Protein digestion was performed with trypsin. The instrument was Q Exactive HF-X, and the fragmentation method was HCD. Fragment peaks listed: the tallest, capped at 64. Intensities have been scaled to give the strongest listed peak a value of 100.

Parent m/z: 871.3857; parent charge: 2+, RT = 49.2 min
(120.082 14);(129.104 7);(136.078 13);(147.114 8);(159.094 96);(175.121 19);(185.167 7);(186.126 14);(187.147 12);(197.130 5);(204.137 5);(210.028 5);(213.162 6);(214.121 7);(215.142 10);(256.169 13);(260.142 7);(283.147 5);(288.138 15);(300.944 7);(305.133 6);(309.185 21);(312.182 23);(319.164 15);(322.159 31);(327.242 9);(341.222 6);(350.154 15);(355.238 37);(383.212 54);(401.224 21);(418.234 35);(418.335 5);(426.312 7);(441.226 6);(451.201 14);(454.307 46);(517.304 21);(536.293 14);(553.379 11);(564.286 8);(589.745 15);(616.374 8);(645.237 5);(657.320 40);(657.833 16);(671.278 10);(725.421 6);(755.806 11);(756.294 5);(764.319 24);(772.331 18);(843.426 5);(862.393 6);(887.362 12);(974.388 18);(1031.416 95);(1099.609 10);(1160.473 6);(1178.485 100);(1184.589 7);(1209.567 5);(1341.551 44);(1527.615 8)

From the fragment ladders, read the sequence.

Taking the precursor at m/z 871.3857 with its charge of 2+, we get a neutral mass of 1740.757 Da.

y ladder, read from the C-terminal end, beginning with water plus a proton (19.018):
y1 175.121: +156.103 = R
y2 312.182: +137.061 = H
y3 441.226: +129.044 = E
y ion 772.331: +331.105 = residues not identified by this step
y ion 887.362: +115.031 = D
y ion 974.388: +87.026 = S
y ion 1031.416: +57.028 = G
y ion 1178.485: +147.069 = F
y ion 1341.551: +163.066 = Y
The whole peptide (MH+) lies 400.21 above the last y ion, matching residues not identified by this step

b ladder, read from the N-terminal end, beginning with a proton (1.007):
b2 215.142: +214.135 = a gap, perhaps L/I + T
b3 401.224: +186.082 = W
b4 564.286: +163.062 = Y

These singly charged ions give only part of the sequence: <gap 214.135>WYFGSD<gap 331.105>EHR.

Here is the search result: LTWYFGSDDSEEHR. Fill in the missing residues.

LT weighs 214.132, for the gap of 214.135.
DSE weighs 331.102, for the gap of 331.105.
Its calculated mass is 1740.738 Da, and the precursor gives 1740.757.

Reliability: secure
Identified fragments:
120.082,immonium F
136.078,immonium Y
159.094,immonium W
175.121,y1
187.147,a2
197.130,b2-H2O
215.142,b2
260.142,int TW-CO
288.138,int TW
312.182,y2
322.159,int WY-CO
350.154,int WY
383.212,b3-H2O
401.224,b3
441.226,y3
451.201,int TWY
536.293,a4
564.286,b4
589.745,y10++
671.278,y11++
755.806,y12-NH3++
764.319,y12++
772.331,y6
887.362,y7
974.388,y8
1031.416,y9
1160.473,y10-H2O
1178.485,y10
1341.551,y11